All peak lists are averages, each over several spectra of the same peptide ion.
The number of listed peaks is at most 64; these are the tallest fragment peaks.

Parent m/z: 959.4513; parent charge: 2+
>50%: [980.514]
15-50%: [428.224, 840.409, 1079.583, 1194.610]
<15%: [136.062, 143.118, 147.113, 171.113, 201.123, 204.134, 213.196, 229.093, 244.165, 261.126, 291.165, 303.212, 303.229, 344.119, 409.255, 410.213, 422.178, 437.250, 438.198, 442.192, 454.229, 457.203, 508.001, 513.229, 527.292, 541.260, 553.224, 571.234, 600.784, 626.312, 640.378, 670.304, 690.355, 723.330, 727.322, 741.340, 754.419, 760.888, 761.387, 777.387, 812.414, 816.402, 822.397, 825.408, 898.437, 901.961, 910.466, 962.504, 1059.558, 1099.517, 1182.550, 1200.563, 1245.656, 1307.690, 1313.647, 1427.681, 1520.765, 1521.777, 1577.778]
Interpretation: GIEGSS[+79.9663]LDVPENIVHSGK (low, 55%); alternatively GIEGS[+79.9663]SLDVPENIVHSGK (low, 40%)
Same sequence; the site is what is uncertain.
Identified fragments (top candidate):
143.118 a2
147.113 y1
171.113 b2
204.134 y2
291.165 y3
410.213 y4-H2O
428.224 y4
437.250 int(IVHS)
454.229 int(PENI)
513.229 b6-H3PO4
527.292 y5
626.312 b7-H3PO4
640.378 y6
690.355 int(PENIVH)
741.340 b8-H3PO4
754.419 y7
760.888 y15-H3PO4²⁺
761.387 y15-H3PO4²⁺ M+1
825.408 y16-H3PO4²⁺
840.409 b9-H3PO4
910.466 prec-H3PO4²⁺
962.504 y9-H2O
980.514 y9
1079.583 y10
1194.610 y11
1307.690 y12
1520.765 y15-H3PO4
1521.777 y15-H3PO4 M+1

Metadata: Sample from Escherichia coli. Precursor fragmentation: HCD.